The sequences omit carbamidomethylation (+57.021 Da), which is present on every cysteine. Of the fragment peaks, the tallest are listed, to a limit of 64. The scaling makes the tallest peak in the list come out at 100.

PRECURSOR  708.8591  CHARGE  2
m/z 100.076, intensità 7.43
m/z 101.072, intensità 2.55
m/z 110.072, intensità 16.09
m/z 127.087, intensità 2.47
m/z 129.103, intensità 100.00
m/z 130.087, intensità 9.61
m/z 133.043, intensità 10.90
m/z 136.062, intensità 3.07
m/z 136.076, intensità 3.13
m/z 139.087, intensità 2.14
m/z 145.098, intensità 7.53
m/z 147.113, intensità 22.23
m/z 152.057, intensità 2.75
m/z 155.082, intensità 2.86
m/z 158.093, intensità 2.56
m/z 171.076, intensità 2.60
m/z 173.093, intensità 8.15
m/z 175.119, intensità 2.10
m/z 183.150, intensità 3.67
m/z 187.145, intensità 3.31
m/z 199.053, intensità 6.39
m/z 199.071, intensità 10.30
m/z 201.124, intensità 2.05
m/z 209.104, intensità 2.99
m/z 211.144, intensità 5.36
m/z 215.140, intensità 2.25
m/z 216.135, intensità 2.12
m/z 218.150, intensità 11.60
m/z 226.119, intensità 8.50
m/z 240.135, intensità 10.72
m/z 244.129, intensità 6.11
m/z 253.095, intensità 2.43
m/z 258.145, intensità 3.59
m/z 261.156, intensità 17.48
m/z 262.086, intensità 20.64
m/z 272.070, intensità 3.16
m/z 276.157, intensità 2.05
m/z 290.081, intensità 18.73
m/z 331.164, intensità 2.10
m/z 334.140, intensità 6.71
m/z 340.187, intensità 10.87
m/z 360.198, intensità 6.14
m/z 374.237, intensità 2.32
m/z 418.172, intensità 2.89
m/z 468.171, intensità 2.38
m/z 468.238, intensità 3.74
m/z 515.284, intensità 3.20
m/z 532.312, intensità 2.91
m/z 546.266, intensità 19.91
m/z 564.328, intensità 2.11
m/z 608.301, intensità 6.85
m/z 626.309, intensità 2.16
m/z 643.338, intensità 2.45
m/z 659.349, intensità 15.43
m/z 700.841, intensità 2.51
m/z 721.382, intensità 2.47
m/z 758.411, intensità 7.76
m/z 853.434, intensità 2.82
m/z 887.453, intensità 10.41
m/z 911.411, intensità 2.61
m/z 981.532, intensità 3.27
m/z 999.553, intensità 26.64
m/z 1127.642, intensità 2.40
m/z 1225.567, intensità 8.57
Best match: CEKPLEQGTINK 99%
Mods: only the fixed ones
Calculated monoisotopic mass: 1415.7079 Da
Precursor mass error: -3.0 ppm
Backbone bonds with an ion: 6 of 11
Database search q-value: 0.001
From protein: CTP synthase (pyr-7, Q7RZV2)
Position in protein: 216-227
Fragment ions:
m/z 129.103: y1-H2O
m/z 999.553: y9
m/z 147.113: y1
m/z 262.086: a2
m/z 290.081: b2
m/z 261.156: y2
m/z 133.043: a1
m/z 340.187: internal PLE
m/z 130.087: y1-NH3
m/z 244.129: y2-NH3
m/z 981.532: y9-H2O
m/z 515.284: y5-NH3
m/z 272.070: b2-H2O
m/z 532.312: y5
m/z 418.172: b3
m/z 101.072: immonium Q
m/z 643.338: y6-NH3
m/z 1127.642: y10
m/z 374.237: y3
m/z 564.328: y10^2

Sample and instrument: Biological source: Neurospora crassa. Sample conditions: strain: FGSC 2489; genotype: wild type; medium: Vogel's salts, pre-grown on 2% sucrose; treatment: D-galacturonic acid + L-rhamnose; dose: 1 mM each; time: 2 minute. The digest was prepared with trypsin. The instrument used was Q Exactive.